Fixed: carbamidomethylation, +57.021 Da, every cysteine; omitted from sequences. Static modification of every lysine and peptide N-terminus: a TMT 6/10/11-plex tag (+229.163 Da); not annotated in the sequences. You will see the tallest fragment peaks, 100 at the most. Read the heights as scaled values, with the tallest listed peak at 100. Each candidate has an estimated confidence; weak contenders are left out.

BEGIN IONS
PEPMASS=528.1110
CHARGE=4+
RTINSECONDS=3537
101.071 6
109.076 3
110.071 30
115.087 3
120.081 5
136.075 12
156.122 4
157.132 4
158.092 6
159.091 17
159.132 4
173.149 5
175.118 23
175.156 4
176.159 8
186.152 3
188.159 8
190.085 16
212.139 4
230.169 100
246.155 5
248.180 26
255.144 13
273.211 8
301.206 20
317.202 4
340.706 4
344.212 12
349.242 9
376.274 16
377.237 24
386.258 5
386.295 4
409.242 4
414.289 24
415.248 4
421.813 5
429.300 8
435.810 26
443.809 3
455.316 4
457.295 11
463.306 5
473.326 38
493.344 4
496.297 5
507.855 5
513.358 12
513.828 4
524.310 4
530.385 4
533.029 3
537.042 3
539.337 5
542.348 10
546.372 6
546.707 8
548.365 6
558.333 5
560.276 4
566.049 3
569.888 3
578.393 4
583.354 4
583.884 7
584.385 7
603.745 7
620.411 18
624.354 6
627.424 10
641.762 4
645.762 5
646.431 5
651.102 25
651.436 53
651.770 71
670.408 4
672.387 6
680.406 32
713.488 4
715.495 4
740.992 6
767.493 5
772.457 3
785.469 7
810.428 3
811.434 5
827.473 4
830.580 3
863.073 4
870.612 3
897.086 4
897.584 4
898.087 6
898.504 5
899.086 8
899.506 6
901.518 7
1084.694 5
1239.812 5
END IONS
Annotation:
376.274 y1
473.326 y2
830.580 y3
507.855 y5++
1239.812 y7
620.411 y7++
533.029 y8+++
566.049 y9+++
603.745 y10+++
301.206 b1
414.289 b2
513.358 b3
870.612 b4
435.810 b4++
548.365 b6++
583.884 b7++
546.372 b9+++
455.316 y2-H2O
273.211 a1
386.295 a2
767.493 PQAIK internal
101.071 immonium Q
230.169 cleaved tag
546.707 b9+++ M+1
584.385 b7++ M+1
Call: ALVKPQAIKPK
Chance of being right: 99%
PTMs: only the fixed ones | Monoisotopic mass: 2108.4221 Da | Mass error: -3.4 ppm | Intensity explained: 34% | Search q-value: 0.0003 | Neutral mass: 2108.415 Da | Stretches of unproven order: P5-Q6

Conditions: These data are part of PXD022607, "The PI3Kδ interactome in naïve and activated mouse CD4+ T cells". In terms of species, the sample is from Mus musculus. Affinity purification of biotin-tagged PI3K p110δ from primary mouse CD4+ T cells, compared with control purifications from BirA-only mice, identifies the p110δ interactome. Purifications from unstimulated and TCR-stimulated cells were compared, and the interactome of naïve CD4+ T cells was compared with that of IL-2-expanded T cell blasts. Three independent experiments were TMT10plex-labelled and pooled. The sample: material: CD4+ T cell blasts; extract: streptavidin affinity purification; mixed: p110δ-AviTag vs control pull-down, unstimulated vs TCR-stimulated. Proteolytic enzyme: trypsin. Fragment spectra were generated by HCD and measured on Q Exactive Plus.